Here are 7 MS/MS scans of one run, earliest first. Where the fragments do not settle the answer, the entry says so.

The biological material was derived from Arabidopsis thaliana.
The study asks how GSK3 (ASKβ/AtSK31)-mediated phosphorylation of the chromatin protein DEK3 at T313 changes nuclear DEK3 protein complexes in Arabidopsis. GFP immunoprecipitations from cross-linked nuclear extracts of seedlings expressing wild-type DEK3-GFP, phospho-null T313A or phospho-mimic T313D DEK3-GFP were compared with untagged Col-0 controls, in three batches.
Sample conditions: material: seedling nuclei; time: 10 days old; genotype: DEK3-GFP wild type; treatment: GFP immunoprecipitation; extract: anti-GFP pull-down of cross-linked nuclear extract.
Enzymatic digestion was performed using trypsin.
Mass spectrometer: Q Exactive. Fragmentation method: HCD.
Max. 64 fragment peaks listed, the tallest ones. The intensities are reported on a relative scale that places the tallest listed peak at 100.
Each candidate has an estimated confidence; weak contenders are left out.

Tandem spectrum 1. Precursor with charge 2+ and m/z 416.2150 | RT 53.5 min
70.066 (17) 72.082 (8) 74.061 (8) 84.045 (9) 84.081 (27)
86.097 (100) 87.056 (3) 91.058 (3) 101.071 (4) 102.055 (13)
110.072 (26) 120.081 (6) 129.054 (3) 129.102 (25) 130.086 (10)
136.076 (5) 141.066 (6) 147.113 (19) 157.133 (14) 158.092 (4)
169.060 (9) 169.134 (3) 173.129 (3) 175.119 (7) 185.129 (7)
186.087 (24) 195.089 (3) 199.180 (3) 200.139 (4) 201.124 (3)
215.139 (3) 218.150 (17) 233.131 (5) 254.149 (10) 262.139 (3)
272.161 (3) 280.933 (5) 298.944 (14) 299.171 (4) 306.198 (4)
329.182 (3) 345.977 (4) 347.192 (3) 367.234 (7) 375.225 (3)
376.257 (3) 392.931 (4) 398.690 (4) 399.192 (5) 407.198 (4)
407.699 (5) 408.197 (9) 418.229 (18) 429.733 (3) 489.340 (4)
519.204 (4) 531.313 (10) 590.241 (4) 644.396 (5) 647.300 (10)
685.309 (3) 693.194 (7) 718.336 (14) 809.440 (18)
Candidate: unknown

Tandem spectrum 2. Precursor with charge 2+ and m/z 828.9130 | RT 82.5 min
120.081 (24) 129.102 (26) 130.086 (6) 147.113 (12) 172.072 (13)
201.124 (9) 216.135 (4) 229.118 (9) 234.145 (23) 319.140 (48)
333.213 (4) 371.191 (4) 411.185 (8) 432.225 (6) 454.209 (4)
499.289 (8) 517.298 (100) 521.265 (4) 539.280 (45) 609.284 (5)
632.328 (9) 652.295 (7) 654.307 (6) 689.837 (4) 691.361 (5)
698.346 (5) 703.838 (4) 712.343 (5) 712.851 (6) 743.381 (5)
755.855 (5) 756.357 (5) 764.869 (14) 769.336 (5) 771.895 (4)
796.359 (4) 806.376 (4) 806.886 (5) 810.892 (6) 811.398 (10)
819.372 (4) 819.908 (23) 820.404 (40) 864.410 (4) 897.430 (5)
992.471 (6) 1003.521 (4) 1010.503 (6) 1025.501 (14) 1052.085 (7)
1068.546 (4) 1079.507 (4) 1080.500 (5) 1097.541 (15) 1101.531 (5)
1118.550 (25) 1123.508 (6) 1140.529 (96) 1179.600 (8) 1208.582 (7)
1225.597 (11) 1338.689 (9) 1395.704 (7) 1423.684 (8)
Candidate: NGFIQSLKDDPSVSK + a sodium ion in place of a proton (+21.982 Da) (site open) (strong)
Protein match: Immunoglobulin G-binding protein A (spa, P38507)
Assigned peaks: 120.08 Imm-F, 129.10 y1-H2O, 130.09 y1-NH3, 147.11 y1, 172.07 b2, 201.12 internal SL, 216.14 y2-H2O, 234.15 y2, 319.14 b3, 333.21 y3, 371.19 internal PSVS, 432.23 b4, 499.29 y5-H2O, 517.30 y5, 632.33 y6, 703.84 b13-NH3^2, 712.34 b13^2, 743.38 y13^2, 755.86 b14^2, 756.36 b14^2+i, 769.34 y7, 771.90 y14^2, 819.91 parent-H2O^2, 820.40 parent-NH3^2, 897.43 y8, 1010.50 y9, 1025.50 b9, 1097.54 y10, 1123.51 b10-NH3, 1140.53 b10, 1208.58 y11-NH3, 1225.60 y11, 1338.69 y12, 1423.68 b13

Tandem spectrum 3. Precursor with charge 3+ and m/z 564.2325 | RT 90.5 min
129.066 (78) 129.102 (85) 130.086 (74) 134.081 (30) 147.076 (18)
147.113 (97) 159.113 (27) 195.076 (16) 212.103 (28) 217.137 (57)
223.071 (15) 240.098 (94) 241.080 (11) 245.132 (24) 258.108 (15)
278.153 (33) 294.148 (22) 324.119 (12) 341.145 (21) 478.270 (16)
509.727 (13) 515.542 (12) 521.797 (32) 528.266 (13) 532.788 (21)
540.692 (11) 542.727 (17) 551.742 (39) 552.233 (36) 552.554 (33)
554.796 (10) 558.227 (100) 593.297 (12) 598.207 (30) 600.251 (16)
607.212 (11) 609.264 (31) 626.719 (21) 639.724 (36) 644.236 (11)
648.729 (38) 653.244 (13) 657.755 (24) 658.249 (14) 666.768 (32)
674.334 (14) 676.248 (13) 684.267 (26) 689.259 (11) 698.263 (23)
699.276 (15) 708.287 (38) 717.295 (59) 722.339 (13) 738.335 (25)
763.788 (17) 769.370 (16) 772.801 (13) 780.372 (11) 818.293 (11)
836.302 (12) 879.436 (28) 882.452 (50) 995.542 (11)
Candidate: EQTDDGVSVEDTVMK plus a calcium ion in place of two protons (+37.947 Da), site not determined (strong)
Assigned peaks: 129.10 y1-H2O, 130.09 y1-NH3, 147.11 y1, 240.10 b2-H2O, 241.08 b2-NH3, 258.11 b2, 278.15 y2, 341.15 b3-H2O, 478.27 y4, 558.23 parent-H2O^3, 593.30 y5, 600.25 y11-H2O^2, 658.25 y12-NH3^2, 666.77 y12^2, 708.29 y13-H2O^2, 717.30 y13^2, 722.34 y6, 772.80 y14-NH3^2

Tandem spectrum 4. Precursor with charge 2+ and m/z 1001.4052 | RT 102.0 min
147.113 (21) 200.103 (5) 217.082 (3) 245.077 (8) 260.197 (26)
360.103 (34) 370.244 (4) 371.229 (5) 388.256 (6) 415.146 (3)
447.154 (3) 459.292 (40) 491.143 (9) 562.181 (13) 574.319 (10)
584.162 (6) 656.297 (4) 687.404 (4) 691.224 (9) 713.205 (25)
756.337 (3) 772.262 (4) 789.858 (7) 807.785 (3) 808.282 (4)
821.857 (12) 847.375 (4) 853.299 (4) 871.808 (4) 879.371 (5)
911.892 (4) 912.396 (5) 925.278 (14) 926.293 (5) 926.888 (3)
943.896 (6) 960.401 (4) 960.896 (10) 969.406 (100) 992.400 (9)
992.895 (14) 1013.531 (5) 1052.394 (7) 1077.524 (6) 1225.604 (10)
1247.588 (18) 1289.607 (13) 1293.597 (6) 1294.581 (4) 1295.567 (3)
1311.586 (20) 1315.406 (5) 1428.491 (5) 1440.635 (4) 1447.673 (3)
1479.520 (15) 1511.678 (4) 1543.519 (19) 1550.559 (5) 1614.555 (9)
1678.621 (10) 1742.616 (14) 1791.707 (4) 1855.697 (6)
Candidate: DEDMAEPDNM[+15.9949]EIDAQIK with a sodium ion in place of a proton (+21.982 Da); the site is not settled (strong)
Assigned peaks: 147.11 y1, 200.10 internal AQ, 217.08 a2, 245.08 b2, 260.20 y2, 360.10 b3, 370.24 y3-H2O, 371.23 y3-NH3, 388.26 y3, 447.15 internal EDMA, 459.29 y4, 491.14 b4, 562.18 b5, 574.32 y5, 687.40 y6, 713.21 b6, 756.34 y13^2, 789.86 y14-CH4SO^2, 821.86 y14^2, 847.38 y15-CH4SO^2, 879.37 y15^2, 911.89 y16-CH4SO^2, 912.40 y16-CH4SO^2+i, 925.28 b8, 943.90 y16^2, 969.41 parent-CH4SO^2, 992.40 parent-H2O^2, 992.90 parent-NH3^2, 1013.53 y9-CH4SO, 1077.52 y9, 1225.60 y11-CH4SO, 1289.61 y11, 1315.41 b11, 1428.49 b12, 1440.64 y12, 1447.67 y13-CH4SO, 1479.52 b13-CH4SO, 1511.68 y13, 1543.52 b13, 1550.56 b14-CH4SO, 1614.56 b14, 1678.62 b15-CH4SO, 1742.62 b15, 1791.71 b16-CH4SO, 1855.70 b16

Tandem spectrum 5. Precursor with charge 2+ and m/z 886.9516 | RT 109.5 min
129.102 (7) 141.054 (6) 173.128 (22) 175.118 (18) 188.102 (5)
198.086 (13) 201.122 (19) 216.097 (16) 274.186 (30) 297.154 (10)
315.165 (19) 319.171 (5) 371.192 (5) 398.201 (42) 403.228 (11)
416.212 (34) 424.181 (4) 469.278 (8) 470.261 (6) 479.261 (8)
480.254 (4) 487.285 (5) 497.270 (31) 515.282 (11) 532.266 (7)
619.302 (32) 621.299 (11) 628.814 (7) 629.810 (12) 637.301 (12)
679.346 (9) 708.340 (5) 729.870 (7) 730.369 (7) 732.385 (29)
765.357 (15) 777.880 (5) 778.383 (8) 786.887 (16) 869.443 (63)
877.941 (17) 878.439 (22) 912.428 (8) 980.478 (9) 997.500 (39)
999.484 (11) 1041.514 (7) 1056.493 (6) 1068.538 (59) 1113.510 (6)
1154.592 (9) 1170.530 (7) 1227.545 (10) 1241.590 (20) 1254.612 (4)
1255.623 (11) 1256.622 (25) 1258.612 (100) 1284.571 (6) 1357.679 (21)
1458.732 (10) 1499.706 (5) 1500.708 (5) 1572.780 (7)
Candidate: SLNTVW[+3.9949]AQHLSEEVR (strong)
Assigned peaks: 173.13 a2, 175.12 y1, 188.10 internal NT-CO, 198.09 internal NT-H2O, 201.12 b2, 216.10 internal NT, 274.19 y2, 297.15 b3-H2O, 315.17 b3, 398.20 b4-H2O, 403.23 y3, 416.21 b4, 487.29 a5, 497.27 b5-H2O, 515.28 b5, 532.27 y4, 619.30 y5, 621.30 y10-NH3^2, 629.81 y10^2, 679.35 y11^2, 729.87 y12^2, 730.37 y12^2+i, 732.39 y6, 777.88 y13-H2O^2, 778.38 y13-H2O^2+i, 786.89 y13^2, 869.44 y7, 877.94 parent-H2O^2, 878.44 parent-NH3^2, 980.48 y8-NH3, 997.50 y8, 1041.51 b9, 1068.54 y9, 1154.59 b10, 1241.59 y10-NH3, 1258.61 y10, 1357.68 y11, 1458.73 y12, 1499.71 b13, 1500.71 b13+i, 1572.78 y13

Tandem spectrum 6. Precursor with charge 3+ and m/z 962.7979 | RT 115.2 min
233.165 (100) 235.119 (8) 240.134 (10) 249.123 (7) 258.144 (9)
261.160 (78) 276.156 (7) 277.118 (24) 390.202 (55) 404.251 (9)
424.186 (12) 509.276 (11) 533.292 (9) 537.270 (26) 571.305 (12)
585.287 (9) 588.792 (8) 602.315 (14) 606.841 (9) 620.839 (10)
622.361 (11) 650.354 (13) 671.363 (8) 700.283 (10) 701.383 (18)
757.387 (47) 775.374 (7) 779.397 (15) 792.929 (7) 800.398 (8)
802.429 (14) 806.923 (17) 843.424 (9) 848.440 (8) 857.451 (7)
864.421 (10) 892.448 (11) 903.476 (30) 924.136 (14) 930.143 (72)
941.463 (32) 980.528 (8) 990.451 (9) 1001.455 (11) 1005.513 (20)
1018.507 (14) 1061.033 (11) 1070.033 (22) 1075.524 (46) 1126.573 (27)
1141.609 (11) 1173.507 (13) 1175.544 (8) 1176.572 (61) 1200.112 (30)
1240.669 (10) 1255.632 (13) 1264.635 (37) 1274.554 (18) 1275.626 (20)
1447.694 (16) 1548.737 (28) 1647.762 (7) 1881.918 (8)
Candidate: LFEFLEKPHVTGDVTGDTTVS[+79.9663]EKEK (very strong)
Assigned peaks: 233.17 a2, 235.12 internal PH, 249.12 internal FE-CO, 258.14 y2-H2O, 261.16 b2, 276.16 y2, 277.12 internal FE, 390.20 b3, 404.25 y3, 424.19 internal FEF, 509.28 a4, 533.29 y4, 537.27 b4, 571.31 b9^2, 588.79 y11-H3PO4^2, 602.32 y5-H3PO4, 620.84 b10^2, 622.36 a5, 650.35 b5, 671.36 b11^2, 701.38 y6-H3PO4, 757.39 b13^2, 779.40 b6, 802.43 y7-H3PO4, 806.92 b14^2, 848.44 b15-H2O^2, 857.45 b15^2, 903.48 y8-H3PO4, 930.14 parent-H3PO4^3, 941.46 y18-H3PO4^2, 990.45 y18^2, 1001.46 y8, 1005.51 y19-H3PO4^2, 1018.51 y9-H3PO4, 1070.03 y20-H3PO4^2, 1075.52 y10-H3PO4, 1126.57 y21-H3PO4^2, 1141.61 b9, 1173.51 y10, 1176.57 y11-H3PO4, 1200.11 y22-H3PO4^2, 1240.67 b10, 1264.64 y23-H3PO4^2, 1274.55 y11, 1447.69 y14-H3PO4, 1548.74 y15-H3PO4, 1881.92 y18-H3PO4

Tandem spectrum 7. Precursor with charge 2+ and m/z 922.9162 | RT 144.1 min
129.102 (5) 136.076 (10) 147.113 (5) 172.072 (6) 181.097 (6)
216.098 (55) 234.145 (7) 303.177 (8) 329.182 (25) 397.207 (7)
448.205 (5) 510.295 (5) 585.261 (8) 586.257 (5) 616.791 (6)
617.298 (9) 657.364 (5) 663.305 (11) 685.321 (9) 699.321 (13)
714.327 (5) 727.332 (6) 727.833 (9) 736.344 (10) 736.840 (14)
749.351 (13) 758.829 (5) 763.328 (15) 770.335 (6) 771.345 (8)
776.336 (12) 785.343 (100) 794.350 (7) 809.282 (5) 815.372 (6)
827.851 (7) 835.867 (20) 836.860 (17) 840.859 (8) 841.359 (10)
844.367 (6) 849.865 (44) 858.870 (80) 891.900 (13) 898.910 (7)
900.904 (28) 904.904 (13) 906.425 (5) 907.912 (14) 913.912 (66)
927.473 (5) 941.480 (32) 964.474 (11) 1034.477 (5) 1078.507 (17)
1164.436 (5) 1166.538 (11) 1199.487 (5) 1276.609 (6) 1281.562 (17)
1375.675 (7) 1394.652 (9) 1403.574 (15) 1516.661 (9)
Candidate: unknown